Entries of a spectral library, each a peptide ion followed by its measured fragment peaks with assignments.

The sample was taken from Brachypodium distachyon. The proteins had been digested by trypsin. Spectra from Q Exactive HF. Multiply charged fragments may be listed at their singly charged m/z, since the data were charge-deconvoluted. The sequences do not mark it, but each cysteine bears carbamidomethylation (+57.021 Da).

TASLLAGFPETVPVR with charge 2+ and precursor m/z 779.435
120.081 121 immonium F
129.102 163
136.075 45
145.097 42 a2
147.112 48
159.091 38
173.092 96 b2
173.128 56 SL-CO internal
175.119 54 y1
183.149 32
186.086 73
189.087 37
199.180 32 LL-CO internal
201.123 68 SL internal
215.138 32
225.123 32
226.119 33
227.176 32 LL internal
242.113 132 b3-H2O
254.149 42
260.123 100 b3
296.197 35 VPV internal
299.172 101
300.118 47
300.155 34
303.213 33
314.206 53 SLL internal
327.203 44
345.213 36 a4
355.197 228 b4-H2O
371.239 236 y3
373.208 97 b4
426.233 45
450.272 86
458.295 64 a5
468.282 150 b5-H2O
486.288 107 b5
511.323 31
521.305 58
539.321 124 b6-H2O
557.326 35 b6
571.347 35
596.338 39 b7-H2O
627.318 52
656.387 31
743.411 51 b8-H2O
744.408 56
761.415 36 b8
797.451 974 y7
944.522 188 y8
963.513 181
1001.542 999 y9
1035.519 48
1047.580 163
1072.577 920 y10
1075.555 57
1078.526 73
1106.562 52
1127.591 104
1146.624 49
1161.558 31
1185.668 283 y11
1560.818 101
1924.015 38
Chance of being right: 99%

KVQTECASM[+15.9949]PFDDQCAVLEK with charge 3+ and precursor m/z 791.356
110.072 178
120.081 94 immonium F
127.087 37
129.102 579 y1-H2O
130.086 147 y1-NH3
133.043 56 immonium C(cam)
136.076 111
147.113 348 y1
153.066 159
175.119 134
176.080 35
195.088 72
199.181 81
200.139 41 VQ-CO internal
213.086 41
215.879 65
215.900 143
215.921 61
216.098 34
217.133 171 PF-CO internal
218.151 66
221.103 75
226.156 51
228.135 36 VQ internal
244.165 163
245.129 70 PF internal
249.098 179
258.145 125 y2-H2O
267.109 208
276.155 115 y2
288.202 135
301.186 91
356.228 98 b3
360.155 116 PFD internal
389.240 300 y3
475.179 115 PFDD internal
488.304 83 y4
559.346 63 y5
586.319 60 b5
719.370 100 y6
746.347 137 b6
793.081 43
817.384 139 b7
830.400 49 y7-NH3
847.434 35 y7
886.408 414 b8-H2O
904.420 80 b8
933.379 49
934.407 73
962.469 167 y8
969.448 55
987.452 104 b9-CH4SO
1023.479 87
1051.446 256 b9
1065.531 43
1077.493 296 y9
1078.479 139
1079.498 80
1101.042 34
1115.047 68
1124.554 36
1224.537 57
1321.610 999 y11
1580.805 902
Chance of being right: 99%

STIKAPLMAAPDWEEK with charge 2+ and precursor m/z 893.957
120.081 45
129.102 999 y1-H2O
134.050 45
136.076 118
147.113 91 y1
155.119 119
175.119 78
189.087 134 b2
220.986 43
238.730 48
242.187 247 IK internal
276.158 104 y2
284.161 190 b3-H2O
336.453 53
404.538 50
430.269 92 b4
483.292 292 b5-H2O
484.254 91
501.303 612 b5
528.201 72
591.275 151 y4
718.402 55
789.396 101
803.357 348 y6
874.399 88 y7
945.430 112 y8
946.422 87
1221.869 53
1286.601 444 y11
1287.594 454 y11+i
1357.635 283 y12
Chance of being right: 99%

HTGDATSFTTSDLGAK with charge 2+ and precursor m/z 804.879
110.072 228 immonium H
129.102 91 y1-H2O
130.086 31 y1-NH3
136.076 14
138.066 13
147.113 55 y1
156.077 10
166.097 16
175.119 53
193.108 13
195.088 41
211.120 18 a2
218.150 32 y2
230.078 11
239.114 165 b2
244.166 26
275.171 57 y3
287.098 31
287.134 12
290.159 16
305.183 17
308.173 10
312.179 23
320.090 20
372.262 10
388.256 91 y4
393.153 13 b4-H2O
400.183 16
411.161 27 b4
415.163 17
419.224 94
425.264 16
433.176 12
482.199 14 b5
503.279 13 y5
534.249 11
535.254 13
562.321 32
565.237 16 b6-H2O
583.265 12
591.275 27
592.277 90
658.313 13
675.411 34
691.351 50
718.346 16
740.361 13
768.408 13
786.415 65
787.390 35
788.486 25
792.405 20 y8
939.470 11 y9
1026.511 17 y10
1127.566 18 y11
1187.661 90
1198.580 17 y12
1203.495 15 b12-H2O
1221.499 31 b12
1370.643 83 y14
1471.688 23 y15
1472.671 22
1590.743 107
1606.848 999
Chance of being right: 99%

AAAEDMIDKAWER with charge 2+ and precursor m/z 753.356
110.072 261
115.087 197 a2
120.081 153
129.103 483
130.087 121
136.076 200
143.082 457 b2
143.118 45
147.113 233
159.091 216 immonium W
169.097 135
171.112 47
173.093 54 AE-CO internal
175.119 331 y1
183.149 49
201.087 141 AE internal
214.118 297 b3
217.134 47
221.103 72
226.118 45
228.134 47
244.166 91
248.160 120
249.098 96
267.110 83
272.125 49 AAE internal
304.161 87 y2
315.166 62 a4
316.113 230 AED internal
319.198 64
324.147 79
343.161 74 b4
374.216 117
389.240 46
458.188 139 b5
460.183 48
473.282 66
480.273 46
490.241 150 y3
502.283 87
513.230 61
561.280 277 y4
566.278 54
589.229 67 b6
646.802 96 y10^2
689.374 432 y5
804.402 561 y6
909.458 98
917.483 374 y7
996.503 100
997.489 75
1048.517 343 y8
1089.569 48
1133.555 124
1146.530 58 y9-NH3
1163.551 625 y9
1274.587 53 y10-H2O
1292.596 157 y10
1293.582 79
1363.611 74
1363.634 400 y11
1434.664 158 y12
1487.708 142
1505.700 999 parent
Chance of being right: 99%